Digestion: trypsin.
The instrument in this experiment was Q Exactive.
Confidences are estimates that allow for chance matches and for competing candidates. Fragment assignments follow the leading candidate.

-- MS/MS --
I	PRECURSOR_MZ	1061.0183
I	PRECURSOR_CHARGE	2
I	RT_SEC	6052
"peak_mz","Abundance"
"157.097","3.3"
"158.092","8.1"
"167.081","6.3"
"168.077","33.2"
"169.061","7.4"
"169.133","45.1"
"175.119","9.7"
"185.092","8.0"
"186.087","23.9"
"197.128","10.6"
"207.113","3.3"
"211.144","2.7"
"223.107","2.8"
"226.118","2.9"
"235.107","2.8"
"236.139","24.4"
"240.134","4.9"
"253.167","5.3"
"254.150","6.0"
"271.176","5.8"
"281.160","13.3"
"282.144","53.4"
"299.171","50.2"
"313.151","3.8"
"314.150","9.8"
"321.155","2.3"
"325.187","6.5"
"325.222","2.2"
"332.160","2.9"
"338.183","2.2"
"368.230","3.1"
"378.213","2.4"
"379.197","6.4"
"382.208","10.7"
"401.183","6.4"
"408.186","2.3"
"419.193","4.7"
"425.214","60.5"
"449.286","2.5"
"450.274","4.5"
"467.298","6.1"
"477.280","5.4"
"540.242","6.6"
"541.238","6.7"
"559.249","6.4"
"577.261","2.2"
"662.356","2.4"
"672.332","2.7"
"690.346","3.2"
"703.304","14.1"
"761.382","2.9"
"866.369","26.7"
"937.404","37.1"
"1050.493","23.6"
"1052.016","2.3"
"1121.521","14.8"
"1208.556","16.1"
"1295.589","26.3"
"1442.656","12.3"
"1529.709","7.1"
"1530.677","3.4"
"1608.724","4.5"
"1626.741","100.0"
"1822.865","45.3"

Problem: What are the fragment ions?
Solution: y_1 = 175.119, y_2 = 338.183, y_3 = 425.214, y_4 = 540.242, y_5 = 703.304, y_6 = 866.369, y_7 = 937.404, y_8 = 1050.493, y_9 = 1121.521, y_10 = 1208.556, y_11 = 1295.589, y_12 = 1442.656, y_14 = 1626.741, y_16 = 1822.865, b_2 = 186.087, b_3 = 299.171, y_2-NH3 = 321.155, y_3-NH3 = 408.186, y_14-H2O = 1608.724, b_2-H2O = 168.077, b_2-NH3 = 169.061, b_3-H2O = 281.160, b_3-NH3 = 282.144, b_4-H2O = 378.213, b_4-NH3 = 379.197, b_5-H2O = 477.280, b_7-NH3 = 662.356, a_2 = 158.092, a_3 = 271.176, precursor-H2O 2+ = 1052.016, int. PS-CO = 157.097, int. PS-H2O = 167.081, int. PV-CO = 169.133, int. PS = 185.092, int. PV = 197.128, int. SF-CO = 207.113, int. IP = 211.144, int. SF = 235.107, int. PSF-H2O = 314.150, int. PSF = 332.160, int. PSFS = 419.193, int. PSFSSA = 577.261

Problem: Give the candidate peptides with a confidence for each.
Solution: QGIPVPSFSSALAYYDSYR
Conf.: 99%
Next best: n/a